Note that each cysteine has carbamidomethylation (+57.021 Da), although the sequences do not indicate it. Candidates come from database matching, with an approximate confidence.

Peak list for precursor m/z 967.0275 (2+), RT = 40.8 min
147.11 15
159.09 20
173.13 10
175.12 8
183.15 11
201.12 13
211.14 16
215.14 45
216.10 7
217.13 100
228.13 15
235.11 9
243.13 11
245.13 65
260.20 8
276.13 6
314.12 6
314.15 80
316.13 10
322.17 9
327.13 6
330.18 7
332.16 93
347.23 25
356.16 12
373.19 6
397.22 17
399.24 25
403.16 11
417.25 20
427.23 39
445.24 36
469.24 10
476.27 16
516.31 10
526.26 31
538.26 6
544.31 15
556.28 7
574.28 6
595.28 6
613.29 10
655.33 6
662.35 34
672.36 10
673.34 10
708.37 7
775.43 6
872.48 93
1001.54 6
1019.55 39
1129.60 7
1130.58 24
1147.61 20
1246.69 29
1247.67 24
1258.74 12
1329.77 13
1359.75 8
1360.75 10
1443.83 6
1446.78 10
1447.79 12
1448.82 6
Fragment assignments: 147.11 is y1 +K, 260.20 is y2 +L, 347.23 is y3 +S, 476.27 is y4 +E, 662.35 is y5 +W, 775.43 is y6 +L, 872.48 is y7 +P, 1019.55 is y8 +F, 1147.61 is y9 +Q, 1246.69 is y10 +V, 1359.75 is y11 +L, 243.13 is b2 +EI, 574.28 is b5 +PFS, 1001.54 is y8-H2O, 1129.60 is y9-H2O, 1130.58 is y9-NH3, 322.17 is b3-H2O, 469.24 is b4-H2O, 556.28 is b5-H2O, 215.14 is a2, 314.15 is int PFS-H2O, 332.16 is int PFS, 373.19 is int QFP, 397.22 is int PLW, 403.16 is int WES, 445.24 is int IPFS, 526.26 is int PLWE, 544.31 is int PFSLV, 613.29 is int PLWES, 672.36 is int PFSLVQ, 159.09 is immonium W, 1360.75 is y11 13C
Candidates:
1. EIPFSLVQFPLWESLK | 0.99
PTMs: none
Precursor mass error: +0.4 ppm
Intensity explained: 60%
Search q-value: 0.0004
Taxon: Mus musculus
Neutral mass: 1932.040 Da

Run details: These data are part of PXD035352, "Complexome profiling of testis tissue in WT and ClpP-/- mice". The sample was prepared from Mus musculus. The study asks how loss of the mitochondrial matrix peptidase CLPP (model of Perrault syndrome) affects assembly and stability of mitochondrial protein complexes. Mitochondria from testis of one wild-type and one ClpP-/- mouse (8 weeks) were separated by blue native gel electrophoresis, and each lane was cut into fractions analysed by LC-MS/MS (complexome profiling). The protease used was trypsin. MS2 spectra: HCD, acquired on Q Exactive.